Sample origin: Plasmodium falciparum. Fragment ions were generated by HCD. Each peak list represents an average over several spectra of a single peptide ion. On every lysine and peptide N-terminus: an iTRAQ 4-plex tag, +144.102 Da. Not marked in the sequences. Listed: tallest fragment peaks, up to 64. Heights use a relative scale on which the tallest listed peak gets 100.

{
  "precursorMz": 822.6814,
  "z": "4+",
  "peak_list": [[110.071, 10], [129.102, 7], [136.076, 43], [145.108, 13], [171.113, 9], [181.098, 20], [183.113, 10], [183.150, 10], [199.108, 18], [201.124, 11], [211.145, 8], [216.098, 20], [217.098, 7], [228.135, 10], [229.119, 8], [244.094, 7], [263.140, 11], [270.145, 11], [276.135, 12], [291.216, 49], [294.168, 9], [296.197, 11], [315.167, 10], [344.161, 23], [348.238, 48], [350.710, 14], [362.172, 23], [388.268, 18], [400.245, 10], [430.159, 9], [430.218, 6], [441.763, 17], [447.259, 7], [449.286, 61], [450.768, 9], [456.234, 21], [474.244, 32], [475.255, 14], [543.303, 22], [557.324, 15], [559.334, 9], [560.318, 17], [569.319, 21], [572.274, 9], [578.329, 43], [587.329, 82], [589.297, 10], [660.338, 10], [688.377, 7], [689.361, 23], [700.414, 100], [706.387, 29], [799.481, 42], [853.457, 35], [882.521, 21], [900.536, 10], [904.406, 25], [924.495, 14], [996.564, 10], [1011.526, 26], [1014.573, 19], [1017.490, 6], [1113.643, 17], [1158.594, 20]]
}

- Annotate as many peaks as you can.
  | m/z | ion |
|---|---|
| 700.414 | b5 |
| 587.329 | b4 |
| 449.286 | y3 |
| 291.216 | y1 |
| 348.238 | y2 |
| 578.329 | y4 |
| 136.076 | imm Y |
| 799.481 | b6 |
| 853.457 | y6 |
| 474.244 | b3 |
| 706.387 | y5 |
| 1011.526 | y8 |
| 689.361 | y5-NH3 |
| 362.172 | PTY internal |
| 344.161 | PTY-H2O internal |
| 569.319 | b4-H2O |
| 882.521 | b7-H2O |
| 456.234 | b3-H2O |
| 181.098 | PT-H2O internal |
| 216.098 | NT internal |
| 1158.594 | y9 |
| 1014.573 | b8 |
| 199.108 | PT internal |
| 560.318 | y4-H2O |
| 1113.643 | b9 |
| 924.495 | y7 |
| 475.255 | PTYL internal |
| 145.108 | cleaved tag |
| 276.135 | FQ internal |
| 201.124 | VT internal |
| 660.338 | PTYLNA internal |
| 589.297 | PTYLN internal |
| 900.536 | b7 |
| 315.167 | VTN internal |
| 996.564 | b8-H2O |
| 228.135 | LN internal |
| 183.113 | VT-H2O internal |
| 430.159 | NAED internal |
| 559.334 | a4 |
| 171.113 | PT-CO internal |
| 229.119 | DI internal |
| 217.098 | NT internal 13C |
| 688.377 | y5-H2O |

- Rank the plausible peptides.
  NNTIIVTNVPTYLNAEDIFSAFQETGK, 0.99

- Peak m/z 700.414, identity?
  The m/z 700.414 peak is b5, meaning the first 5 residues (NNTII), charge 1+.